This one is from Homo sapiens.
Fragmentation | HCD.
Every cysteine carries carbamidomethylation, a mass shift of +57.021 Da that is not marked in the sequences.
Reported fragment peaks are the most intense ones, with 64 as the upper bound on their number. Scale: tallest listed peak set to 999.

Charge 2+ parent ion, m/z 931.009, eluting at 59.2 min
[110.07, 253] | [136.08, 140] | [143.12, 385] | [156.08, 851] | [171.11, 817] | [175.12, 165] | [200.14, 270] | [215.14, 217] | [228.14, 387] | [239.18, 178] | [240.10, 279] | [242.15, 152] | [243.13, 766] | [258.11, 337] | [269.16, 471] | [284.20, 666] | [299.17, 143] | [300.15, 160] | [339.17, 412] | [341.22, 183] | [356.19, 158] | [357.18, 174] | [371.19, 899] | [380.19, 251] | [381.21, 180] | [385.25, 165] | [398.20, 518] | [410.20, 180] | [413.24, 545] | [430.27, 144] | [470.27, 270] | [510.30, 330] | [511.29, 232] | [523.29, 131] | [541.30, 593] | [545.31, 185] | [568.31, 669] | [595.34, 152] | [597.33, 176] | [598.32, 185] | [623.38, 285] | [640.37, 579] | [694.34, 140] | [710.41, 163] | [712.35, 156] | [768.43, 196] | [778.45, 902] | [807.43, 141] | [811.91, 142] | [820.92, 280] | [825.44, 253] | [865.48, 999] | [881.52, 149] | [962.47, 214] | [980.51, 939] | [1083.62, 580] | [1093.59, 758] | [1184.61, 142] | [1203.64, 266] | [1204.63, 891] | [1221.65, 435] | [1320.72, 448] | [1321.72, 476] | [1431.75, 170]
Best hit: AVLEQVQLDSPLGLEIH (99%)
Modified residues: none
Molecular formula: C83H137N21O27
Monoisotopic mass: 1859.9993 Da
Intensity explained: 81%
Bond coverage: 14 of 16
From protein: Connector enhancer of kinase suppressor of ras 1 (CNKSR1, Q969H4)
Protein positions: 197-213
Taxon: Homo sapiens
Measured neutral mass: 1860.003 Da
Order taken from the database: A1-V2, P11-L12
Identified fragments: 110.07 -> H immonium, 143.12 -> a2+, 156.08 -> y1+, 171.11 -> b2+, 200.14 -> int QV-CO, 215.14 -> int LE-CO, 228.14 -> int QV, 240.10 -> int EQ-H2O, 242.15 -> int QL, 243.13 -> int LE, 258.11 -> int EQ, 269.16 -> y2+, 284.20 -> b3+, 300.15 -> int GLE, 339.17 -> int EQV-H2O, 341.22 -> int VQL, 356.19 -> int QVQ, 357.18 -> int EQV, 371.19 -> int LEQ, 380.19 -> y3-H2O+, 385.25 -> a4+, 398.20 -> y3+, 413.24 -> b4+, 510.30 -> int PLGLE, 511.29 -> y4+, 523.29 -> b5-H2O+, 541.30 -> b5+, 568.31 -> y5+, 623.38 -> int PLGLEI, 640.37 -> b6+, 768.43 -> b7+, 778.45 -> y7+, 865.48 -> y8+, 881.52 -> b8+, 980.51 -> y9+, 1093.59 -> y10+, 1203.64 -> y11-H2O+, 1204.63 -> y11-NH3+, 1221.65 -> y11+, 1320.72 -> y12+, 1321.72 -> y12+ isotope, 1431.75 -> y13-NH3+